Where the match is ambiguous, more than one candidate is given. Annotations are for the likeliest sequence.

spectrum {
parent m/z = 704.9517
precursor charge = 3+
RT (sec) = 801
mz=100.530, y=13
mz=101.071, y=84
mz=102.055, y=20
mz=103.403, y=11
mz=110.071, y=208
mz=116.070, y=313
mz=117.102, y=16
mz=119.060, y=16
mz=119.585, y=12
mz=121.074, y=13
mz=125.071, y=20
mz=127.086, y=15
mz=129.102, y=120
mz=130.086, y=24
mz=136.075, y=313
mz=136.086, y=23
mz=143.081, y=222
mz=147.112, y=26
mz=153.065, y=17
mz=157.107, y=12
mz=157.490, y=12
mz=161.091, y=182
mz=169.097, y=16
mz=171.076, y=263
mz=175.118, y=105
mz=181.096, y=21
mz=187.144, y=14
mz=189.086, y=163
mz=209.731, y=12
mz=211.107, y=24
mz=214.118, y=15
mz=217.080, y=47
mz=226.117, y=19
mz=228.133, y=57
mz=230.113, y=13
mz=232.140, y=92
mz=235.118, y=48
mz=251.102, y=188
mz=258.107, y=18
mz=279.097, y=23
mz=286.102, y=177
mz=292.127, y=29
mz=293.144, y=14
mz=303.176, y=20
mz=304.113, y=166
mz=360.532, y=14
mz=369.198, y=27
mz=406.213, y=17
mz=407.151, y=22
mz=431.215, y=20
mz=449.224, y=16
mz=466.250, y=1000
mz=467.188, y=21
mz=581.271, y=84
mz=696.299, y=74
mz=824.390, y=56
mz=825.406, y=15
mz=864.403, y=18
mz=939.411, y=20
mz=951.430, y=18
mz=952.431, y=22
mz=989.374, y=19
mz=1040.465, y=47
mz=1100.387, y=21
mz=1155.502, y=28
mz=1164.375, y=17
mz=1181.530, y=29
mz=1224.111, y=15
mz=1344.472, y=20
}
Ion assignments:
175.118 y1+
232.140 y2+
369.198 y3+
466.250 y4+
581.271 y5+
696.299 y6+
824.390 y7+
939.411 y8+
1040.465 y9+
1155.502 y10+
189.086 b2+
304.113 b3+
157.107 y1-H2O+
449.224 y4-NH3+
171.076 b2-H2O+
286.102 b3-H2O+
161.091 a2+
217.080 int(TD)
230.113 int(QE-CO)
235.118 int(PH)
251.102 int(DY-CO)
258.107 int(QE)
279.097 int(DY)
292.127 int(YQ)
407.151 int(DYQ)
101.071 imm. Q
102.055 imm. E
110.071 imm. H
136.075 imm. Y
First choice: STDYQESM[Oxidation]DTDKDDPHGR - 99%
PTMs: oxidation on M8; Monoisotopic mass: 2111.8338 Da; Bonds covered: 12 of 17; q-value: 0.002; Source protein: Basic helix-loop-helix ARNT-like protein 1 (BMAL1, O00327); Residues: 43-60; Precursor neutral mass: 2111.833 Da; Specificity: one end was not made by the enzyme; Order not fixed by the main ion series: S1-T2, Y4-M8

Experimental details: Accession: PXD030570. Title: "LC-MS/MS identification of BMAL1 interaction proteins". Organism of origin: Homo sapiens. Protein digestion was performed with trypsin. Peptides were fragmented with HCD and the spectra were recorded on Q Exactive.